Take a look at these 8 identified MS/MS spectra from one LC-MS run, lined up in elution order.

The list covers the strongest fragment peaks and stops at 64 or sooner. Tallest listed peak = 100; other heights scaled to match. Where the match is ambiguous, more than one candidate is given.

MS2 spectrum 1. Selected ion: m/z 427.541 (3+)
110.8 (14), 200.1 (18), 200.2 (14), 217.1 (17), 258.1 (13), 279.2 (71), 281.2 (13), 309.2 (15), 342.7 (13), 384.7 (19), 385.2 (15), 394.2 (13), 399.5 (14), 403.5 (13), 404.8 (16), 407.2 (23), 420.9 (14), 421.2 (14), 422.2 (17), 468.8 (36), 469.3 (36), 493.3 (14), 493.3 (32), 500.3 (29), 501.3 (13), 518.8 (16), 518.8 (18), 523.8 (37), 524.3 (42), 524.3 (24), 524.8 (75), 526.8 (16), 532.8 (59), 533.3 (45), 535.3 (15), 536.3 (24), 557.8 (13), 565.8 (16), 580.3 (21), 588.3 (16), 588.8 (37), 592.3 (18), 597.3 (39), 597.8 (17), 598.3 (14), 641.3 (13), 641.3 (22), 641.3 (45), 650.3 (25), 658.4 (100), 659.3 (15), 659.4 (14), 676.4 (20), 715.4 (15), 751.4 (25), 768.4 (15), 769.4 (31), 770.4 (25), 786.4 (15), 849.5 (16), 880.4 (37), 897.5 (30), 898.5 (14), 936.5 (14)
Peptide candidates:
#1 SEQSAKDKQPY, probability 99%
Molecular formula: C54H85N15O21 | Observed mass: 1279.601 Da
What each peak is:
110.8 14 ?
200.1 18 ?
200.2 14 ?
217.1 17 b_2
258.1 13 ?
279.2 71 y_2
281.2 13 ?
309.2 15 ?
342.7 13 ?
384.7 19 ?
385.2 15 ?
394.2 13 ?
399.5 14 ?
403.5 13 ?
404.8 16 ?
407.2 23 y_3
420.9 14 ?
421.2 14 ?
422.2 17 ?
468.8 36 y_8^2
469.3 36 ?
493.3 14 ?
493.3 32 ?
500.3 29 ?
501.3 13 ?
518.8 16 ?
518.8 18 ?
523.8 37 ?
524.3 42 ?
524.3 24 ?
524.8 75 ?
526.8 16 ?
532.8 59 y_9^2
533.3 45 ?
535.3 15 y_4
536.3 24 ?
557.8 13 ?
565.8 16 ?
580.3 21 ?
588.3 16 ?
588.8 37 ?
592.3 18 ?
597.3 39 y_10^2
597.8 17 ?
598.3 14 ?
641.3 13 ?
641.3 22 ?
641.3 45 ?
650.3 25 y_5
658.4 100 ?
659.3 15 ?
659.4 14 ?
676.4 20 ?
715.4 15 ?
751.4 25 ?
768.4 15 ?
769.4 31 ?
770.4 25 ?
786.4 15 ?
849.5 16 y_7
880.4 37 ?
897.5 30 ?
898.5 14 ?
936.5 14 y_8

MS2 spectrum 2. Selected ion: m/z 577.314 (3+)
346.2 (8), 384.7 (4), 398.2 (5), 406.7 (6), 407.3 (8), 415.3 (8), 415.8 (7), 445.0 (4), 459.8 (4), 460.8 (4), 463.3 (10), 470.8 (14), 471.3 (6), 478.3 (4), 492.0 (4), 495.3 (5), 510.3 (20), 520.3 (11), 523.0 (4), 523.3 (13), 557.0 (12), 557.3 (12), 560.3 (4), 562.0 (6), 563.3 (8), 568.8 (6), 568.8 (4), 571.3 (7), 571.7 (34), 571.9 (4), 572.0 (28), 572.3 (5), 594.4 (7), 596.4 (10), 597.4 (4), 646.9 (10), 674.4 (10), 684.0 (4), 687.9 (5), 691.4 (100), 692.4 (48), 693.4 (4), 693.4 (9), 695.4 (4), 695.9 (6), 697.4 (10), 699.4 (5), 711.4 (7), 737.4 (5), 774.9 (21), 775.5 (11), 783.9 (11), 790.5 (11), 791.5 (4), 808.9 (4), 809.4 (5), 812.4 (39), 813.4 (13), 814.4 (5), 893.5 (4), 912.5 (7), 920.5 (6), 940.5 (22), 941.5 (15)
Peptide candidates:
#1 LARPGTTDQVPRQKY, probability 99%
Molecular formula: C75H124N24O23 | Observed mass: 1728.920 Da
What each peak is:
346.2 8 ?
384.7 4 ?
398.2 5 ?
406.7 6 ?
407.3 8 ?
415.3 8 ?
415.8 7 ?
445.0 4 ?
459.8 4 y_7^2
460.8 4 ?
463.3 10 ?
470.8 14 b_9^2
471.3 6 ?
478.3 4 b_5-17
492.0 4 ?
495.3 5 b_5
510.3 20 ?
520.3 11 b_10^2
523.0 4 ?
523.3 13 ?
557.0 12 ?
557.3 12 ?
560.3 4 ?
562.0 6 ?
563.3 8 ?
568.8 6 b_11^2
568.8 4 ?
571.3 7 ?
571.7 34 parent-18^3
571.9 4 ?
572.0 28 ?
572.3 5 ?
594.4 7 y_4
596.4 10 b_6
597.4 4 b_6 13C
646.9 10 y_11^2 or b_12^2
674.4 10 y_5-17
684.0 4 ?
687.9 5 ?
691.4 100 y_5
692.4 48 y_5 13C
693.4 4 ?
693.4 9 ?
695.4 4 y_12^2
695.9 6 ?
697.4 10 b_7
699.4 5 ?
711.4 7 ?
737.4 5 ?
774.9 21 b_14^2
775.5 11 ?
783.9 11 ?
790.5 11 y_6
791.5 4 y_6 13C
808.9 4 y_14^2
809.4 5 ?
812.4 39 b_8
813.4 13 b_8 13C
814.4 5 ?
893.5 4 ?
912.5 7 ?
920.5 6 ?
940.5 22 b_9
941.5 15 b_9 13C

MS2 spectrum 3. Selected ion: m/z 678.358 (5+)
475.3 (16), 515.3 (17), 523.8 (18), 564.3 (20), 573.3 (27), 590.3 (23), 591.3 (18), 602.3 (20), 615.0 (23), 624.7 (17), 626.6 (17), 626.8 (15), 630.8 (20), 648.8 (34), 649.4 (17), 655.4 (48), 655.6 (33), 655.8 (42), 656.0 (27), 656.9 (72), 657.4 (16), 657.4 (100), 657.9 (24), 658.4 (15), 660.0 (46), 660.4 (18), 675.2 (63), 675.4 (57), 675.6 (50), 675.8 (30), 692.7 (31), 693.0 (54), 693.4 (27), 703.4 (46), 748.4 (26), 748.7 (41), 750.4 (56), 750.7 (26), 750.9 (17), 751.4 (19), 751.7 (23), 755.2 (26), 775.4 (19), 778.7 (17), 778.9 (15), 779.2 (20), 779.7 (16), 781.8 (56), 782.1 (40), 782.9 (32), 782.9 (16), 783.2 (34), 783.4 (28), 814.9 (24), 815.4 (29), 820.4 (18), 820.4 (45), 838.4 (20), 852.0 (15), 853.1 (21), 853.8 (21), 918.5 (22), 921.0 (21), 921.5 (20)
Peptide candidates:
#1 DFKEKAQAKVGSLDNAHHVPGGGNVKIDSQKL, probability 90%
Molecular formula: C147H239N45O47 | Observed mass: 3386.754 Da
What each peak is:
475.3 16 y_4
515.3 17 ?
523.8 18 ?
564.3 20 ?
573.3 27 b_10^2 or y_5-17
590.3 23 y_5
591.3 18 ?
602.3 20 ?
615.0 23 ?
624.7 17 ?
626.6 17 ?
626.8 15 ?
630.8 20 ?
648.8 34 ?
649.4 17 ?
655.4 48 ?
655.6 33 ?
655.8 42 ?
656.0 27 ?
656.9 72 ?
657.4 16 ?
657.4 100 ?
657.9 24 ?
658.4 15 ?
660.0 46 b_18^3
660.4 18 ?
675.2 63 ?
675.4 57 ?
675.6 50 ?
675.8 30 ?
692.7 31 ?
693.0 54 ?
693.4 27 ?
703.4 46 y_6
748.4 26 ?
748.7 41 y_22^3
750.4 56 ?
750.7 26 ?
750.9 17 ?
751.4 19 ?
751.7 23 ?
755.2 26 ?
775.4 19 ?
778.7 17 ?
778.9 15 ?
779.2 20 ?
779.7 16 ?
781.8 56 y_23^3
782.1 40 ?
782.9 32 ?
782.9 16 ?
783.2 34 ?
783.4 28 ?
814.9 24 ?
815.4 29 ?
820.4 18 ?
820.4 45 ?
838.4 20 ?
852.0 15 b_16^2
853.1 21 ?
853.8 21 ?
918.5 22 b_8
921.0 21 ?
921.5 20 ?

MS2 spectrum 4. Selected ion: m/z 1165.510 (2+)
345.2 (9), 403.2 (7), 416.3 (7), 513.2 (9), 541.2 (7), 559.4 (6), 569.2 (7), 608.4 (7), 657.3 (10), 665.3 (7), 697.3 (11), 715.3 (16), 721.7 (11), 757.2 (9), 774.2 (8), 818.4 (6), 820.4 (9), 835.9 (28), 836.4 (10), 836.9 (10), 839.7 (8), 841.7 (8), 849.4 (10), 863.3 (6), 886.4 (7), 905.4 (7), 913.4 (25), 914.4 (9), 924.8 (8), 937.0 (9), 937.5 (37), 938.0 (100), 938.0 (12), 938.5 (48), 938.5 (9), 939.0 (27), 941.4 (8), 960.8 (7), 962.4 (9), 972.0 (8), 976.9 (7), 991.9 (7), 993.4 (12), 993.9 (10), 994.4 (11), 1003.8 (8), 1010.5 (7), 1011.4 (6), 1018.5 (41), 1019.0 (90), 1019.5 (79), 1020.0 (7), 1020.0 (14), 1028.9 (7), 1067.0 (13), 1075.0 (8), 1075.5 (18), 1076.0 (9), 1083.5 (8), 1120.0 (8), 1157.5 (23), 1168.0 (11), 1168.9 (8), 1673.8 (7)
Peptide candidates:
#1 AGTDGETTTQGLDGLSERC[+57.0215]AQY, probability 90%
Molecular formula: C93H148N28O40S | Observed mass: 2329.005 Da
What each peak is:
345.2 9 b_4
403.2 7 ?
416.3 7 ?
513.2 9 b_6-18
541.2 7 y_4
559.4 6 ?
569.2 7 ?
608.4 7 ?
657.3 10 ?
665.3 7 ?
697.3 11 y_5
715.3 16 b_8-18
721.7 11 ?
757.2 9 ?
774.2 8 ?
818.4 6 ?
820.4 9 ?
835.9 28 ?
836.4 10 ?
836.9 10 ?
839.7 8 ?
841.7 8 ?
849.4 10 ?
863.3 6 ?
886.4 7 ?
905.4 7 ?
913.4 25 y_7
914.4 9 y_7 13C
924.8 8 ?
937.0 9 ?
937.5 37 ?
938.0 100 ?
938.0 12 ?
938.5 48 ?
938.5 9 ?
939.0 27 ?
941.4 8 ?
960.8 7 ?
962.4 9 b_10
972.0 8 ?
976.9 7 ?
991.9 7 ?
993.4 12 y_18^2
993.9 10 ?
994.4 11 ?
1003.8 8 ?
1010.5 7 ?
1011.4 6 ?
1018.5 41 ?
1019.0 90 ?
1019.5 79 b_11
1020.0 7 ?
1020.0 14 ?
1028.9 7 ?
1067.0 13 ?
1075.0 8 b_21^2
1075.5 18 ?
1076.0 9 ?
1083.5 8 y_9
1120.0 8 ?
1157.5 23 ?
1168.0 11 ?
1168.9 8 ?
1673.8 7 ?

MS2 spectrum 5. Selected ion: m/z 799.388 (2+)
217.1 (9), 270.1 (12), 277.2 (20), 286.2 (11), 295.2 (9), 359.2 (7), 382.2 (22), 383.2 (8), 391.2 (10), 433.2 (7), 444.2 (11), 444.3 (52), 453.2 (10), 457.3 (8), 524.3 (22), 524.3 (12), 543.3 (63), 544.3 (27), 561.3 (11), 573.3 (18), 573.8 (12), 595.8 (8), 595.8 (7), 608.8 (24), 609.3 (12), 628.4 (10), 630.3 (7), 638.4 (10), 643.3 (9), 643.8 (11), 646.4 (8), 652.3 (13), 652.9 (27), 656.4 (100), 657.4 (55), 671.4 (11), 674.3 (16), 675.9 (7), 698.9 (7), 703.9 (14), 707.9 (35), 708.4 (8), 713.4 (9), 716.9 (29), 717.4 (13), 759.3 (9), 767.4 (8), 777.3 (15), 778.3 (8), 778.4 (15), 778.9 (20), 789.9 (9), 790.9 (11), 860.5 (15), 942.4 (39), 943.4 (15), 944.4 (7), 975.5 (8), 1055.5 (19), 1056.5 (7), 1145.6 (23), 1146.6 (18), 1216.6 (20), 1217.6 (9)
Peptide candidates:
#1 TDKVVIGM[+15.9949]DVAASEF, probability 99%
Molecular formula: C69H112N16O25S | Observed mass: 1596.761 Da
What each peak is:
217.1 9 b_2
270.1 12 ?
277.2 20 y_2-18
286.2 11 ?
295.2 9 y_2
359.2 7 ?
382.2 22 y_3
383.2 8 ?
391.2 10 ?
433.2 7 ?
444.2 11 ?
444.3 52 b_4
453.2 10 y_4
457.3 8 ?
524.3 22 y_5
524.3 12 ?
543.3 63 b_5
544.3 27 b_5 13C
561.3 11 ?
573.3 18 b_11^2
573.8 12 ?
595.8 8 ?
595.8 7 ?
608.8 24 b_12^2
609.3 12 ?
628.4 10 a_6
630.3 7 ?
638.4 10 b_6-18
643.3 9 ?
643.8 11 ?
646.4 8 ?
652.3 13 b_13^2
652.9 27 ?
656.4 100 b_6
657.4 55 b_6 13C
671.4 11 ?
674.3 16 ?
675.9 7 ?
698.9 7 ?
703.9 14 ?
707.9 35 b_14-18^2
708.4 8 ?
713.4 9 b_7
716.9 29 b_14^2
717.4 13 ?
759.3 9 ?
767.4 8 ?
777.3 15 ?
778.3 8 ?
778.4 15 ?
778.9 20 ?
789.9 9 ?
790.9 11 ?
860.5 15 b_8
942.4 39 y_9
943.4 15 y_9 13C
944.4 7 ?
975.5 8 b_9
1055.5 19 y_10
1056.5 7 ?
1145.6 23 b_11
1146.6 18 b_11 13C
1216.6 20 b_12
1217.6 9 b_12 13C

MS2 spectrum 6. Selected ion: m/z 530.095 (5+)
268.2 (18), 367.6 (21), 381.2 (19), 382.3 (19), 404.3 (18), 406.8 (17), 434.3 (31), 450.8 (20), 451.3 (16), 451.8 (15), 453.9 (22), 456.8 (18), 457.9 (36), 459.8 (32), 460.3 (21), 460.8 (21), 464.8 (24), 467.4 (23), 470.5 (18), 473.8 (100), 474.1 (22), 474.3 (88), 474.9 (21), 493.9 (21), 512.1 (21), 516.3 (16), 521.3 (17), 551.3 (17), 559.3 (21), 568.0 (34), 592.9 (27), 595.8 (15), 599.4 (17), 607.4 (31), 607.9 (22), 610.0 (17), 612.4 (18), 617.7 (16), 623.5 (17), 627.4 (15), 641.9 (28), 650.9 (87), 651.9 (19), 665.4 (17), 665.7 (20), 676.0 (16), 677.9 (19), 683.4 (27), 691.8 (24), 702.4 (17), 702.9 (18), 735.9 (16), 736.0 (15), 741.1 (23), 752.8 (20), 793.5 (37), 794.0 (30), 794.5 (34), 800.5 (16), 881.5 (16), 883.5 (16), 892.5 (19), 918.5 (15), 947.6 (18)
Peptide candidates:
#1 RPKIKGEHPGLSIGDVAKKLGEMW, probability 90%
Molecular formula: C119H196N34O32S | Observed mass: 2645.439 Da
What each peak is:
268.2 18 ?
367.6 21 ?
381.2 19 ?
382.3 19 ?
404.3 18 ?
406.8 17 ?
434.3 31 b_12^3
450.8 20 ?
451.3 16 ?
451.8 15 ?
453.9 22 ?
456.8 18 ?
457.9 36 ?
459.8 32 ?
460.3 21 ?
460.8 21 ?
464.8 24 ?
467.4 23 ?
470.5 18 ?
473.8 100 b_8^2
474.1 22 ?
474.3 88 ?
474.9 21 ?
493.9 21 ?
512.1 21 ?
516.3 16 ?
521.3 17 ?
551.3 17 ?
559.3 21 ?
568.0 34 y_16^3
592.9 27 ?
595.8 15 ?
599.4 17 ?
607.4 31 b_11^2
607.9 22 ?
610.0 17 ?
612.4 18 ?
617.7 16 ?
623.5 17 b_5
627.4 15 ?
641.9 28 ?
650.9 87 b_12^2
651.9 19 ?
665.4 17 ?
665.7 20 ?
676.0 16 ?
677.9 19 ?
683.4 27 ?
691.8 24 ?
702.4 17 ?
702.9 18 ?
735.9 16 b_14^2
736.0 15 ?
741.1 23 ?
752.8 20 ?
793.5 37 b_15^2
794.0 30 ?
794.5 34 ?
800.5 16 ?
881.5 16 ?
883.5 16 ?
892.5 19 ?
918.5 15 ?
947.6 18 ?

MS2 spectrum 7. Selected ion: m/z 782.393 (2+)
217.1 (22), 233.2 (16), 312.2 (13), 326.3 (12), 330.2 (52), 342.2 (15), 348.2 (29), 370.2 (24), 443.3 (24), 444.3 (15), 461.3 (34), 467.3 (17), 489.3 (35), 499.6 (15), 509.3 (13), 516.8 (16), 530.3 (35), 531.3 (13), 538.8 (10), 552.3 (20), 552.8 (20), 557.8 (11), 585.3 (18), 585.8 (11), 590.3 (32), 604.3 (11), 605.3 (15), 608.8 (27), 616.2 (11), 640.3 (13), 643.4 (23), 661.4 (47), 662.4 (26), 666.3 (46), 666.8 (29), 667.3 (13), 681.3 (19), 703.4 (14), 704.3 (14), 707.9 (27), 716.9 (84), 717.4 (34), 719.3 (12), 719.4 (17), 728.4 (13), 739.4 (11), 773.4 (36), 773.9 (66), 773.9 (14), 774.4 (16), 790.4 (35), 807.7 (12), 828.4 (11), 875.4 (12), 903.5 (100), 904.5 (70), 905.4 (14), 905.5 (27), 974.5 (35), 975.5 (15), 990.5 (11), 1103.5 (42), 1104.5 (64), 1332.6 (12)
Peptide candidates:
#1 AKAAFDDAIAELDTL, probability 99%
Molecular formula: C69H110N16O25 | Observed mass: 1562.771 Da
What each peak is:
217.1 22 ?
233.2 16 y_2
312.2 13 ?
326.3 12 ?
330.2 52 y_3-18
342.2 15 b_4
348.2 29 y_3
370.2 24 ?
443.3 24 y_4-18
444.3 15 ?
461.3 34 y_4
467.3 17 ?
489.3 35 b_5
499.6 15 ?
509.3 13 ?
516.8 16 ?
530.3 35 ?
531.3 13 ?
538.8 10 ?
552.3 20 b_11^2
552.8 20 ?
557.8 11 ?
585.3 18 ?
585.8 11 ?
590.3 32 y_5
604.3 11 b_6
605.3 15 ?
608.8 27 b_12^2
616.2 11 ?
640.3 13 ?
643.4 23 y_6-18
661.4 47 y_6
662.4 26 y_6 13C
666.3 46 b_13^2
666.8 29 ?
667.3 13 ?
681.3 19 ?
703.4 14 ?
704.3 14 ?
707.9 27 ?
716.9 84 b_14^2
717.4 34 ?
719.3 12 ?
719.4 17 b_7
728.4 13 ?
739.4 11 ?
773.4 36 parent-18^2
773.9 66 ?
773.9 14 ?
774.4 16 y_7
790.4 35 b_8
807.7 12 ?
828.4 11 ?
875.4 12 ?
903.5 100 b_9
904.5 70 b_9 13C
905.4 14 ?
905.5 27 ?
974.5 35 b_10
975.5 15 b_10 13C
990.5 11 ?
1103.5 42 b_11
1104.5 64 ?
1332.6 12 ?

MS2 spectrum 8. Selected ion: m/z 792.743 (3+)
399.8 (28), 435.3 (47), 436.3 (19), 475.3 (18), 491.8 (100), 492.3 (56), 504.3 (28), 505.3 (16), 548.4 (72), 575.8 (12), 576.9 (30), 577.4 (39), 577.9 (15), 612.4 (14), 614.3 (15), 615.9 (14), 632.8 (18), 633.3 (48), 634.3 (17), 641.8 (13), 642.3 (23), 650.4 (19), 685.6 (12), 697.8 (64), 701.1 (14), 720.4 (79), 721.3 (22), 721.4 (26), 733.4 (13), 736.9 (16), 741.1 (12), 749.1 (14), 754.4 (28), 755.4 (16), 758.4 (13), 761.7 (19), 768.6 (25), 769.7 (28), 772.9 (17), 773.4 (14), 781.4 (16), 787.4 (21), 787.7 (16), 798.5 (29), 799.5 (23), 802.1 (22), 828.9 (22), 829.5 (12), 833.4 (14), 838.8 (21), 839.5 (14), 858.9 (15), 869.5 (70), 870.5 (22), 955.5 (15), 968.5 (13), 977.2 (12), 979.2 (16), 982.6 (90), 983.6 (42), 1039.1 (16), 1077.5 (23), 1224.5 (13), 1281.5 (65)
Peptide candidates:
#1 KSLQDIIAILGM[+15.9949]DELSEEDKL, probability 99%
Molecular formula: C102H174N24O38S | Observed mass: 2375.207 Da
What each peak is:
399.8 28 b_7^2
435.3 47 b_8^2
436.3 19 ?
475.3 18 ?
491.8 100 b_9^2
492.3 56 ?
504.3 28 y_4
505.3 16 ?
548.4 72 b_10^2
575.8 12 ?
576.9 30 b_11^2
577.4 39 ?
577.9 15 ?
612.4 14 ?
614.3 15 ?
615.9 14 ?
632.8 18 ?
633.3 48 y_5
634.3 17 y_5 13C
641.8 13 ?
642.3 23 ?
650.4 19 b_12^2
685.6 12 ?
697.8 64 y_12^2
701.1 14 ?
720.4 79 y_6
721.3 22 y_6 13C
721.4 26 ?
733.4 13 ?
736.9 16 ?
741.1 12 ?
749.1 14 ?
754.4 28 y_13^2
755.4 16 ?
758.4 13 ?
761.7 19 ?
768.6 25 ?
769.7 28 ?
772.9 17 ?
773.4 14 ?
781.4 16 ?
787.4 21 ?
787.7 16 ?
798.5 29 b_7
799.5 23 ?
802.1 22 ?
828.9 22 b_15^2
829.5 12 ?
833.4 14 y_7
838.8 21 ?
839.5 14 ?
858.9 15 ?
869.5 70 b_8
870.5 22 b_8 13C
955.5 15 ?
968.5 13 ?
977.2 12 ?
979.2 16 ?
982.6 90 b_9
983.6 42 b_9 13C
1039.1 16 ?
1077.5 23 y_9
1224.5 13 y_10
1281.5 65 y_11

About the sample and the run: The biological source of the sample is Homo sapiens. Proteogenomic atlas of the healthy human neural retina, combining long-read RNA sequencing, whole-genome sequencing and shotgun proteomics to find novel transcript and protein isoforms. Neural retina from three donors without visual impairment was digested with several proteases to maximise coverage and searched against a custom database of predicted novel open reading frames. Digest: chymotrypsin. The instrument used was timsTOF Pro 2. Fragment masses are of low resolution, good to about 0.5 m/z.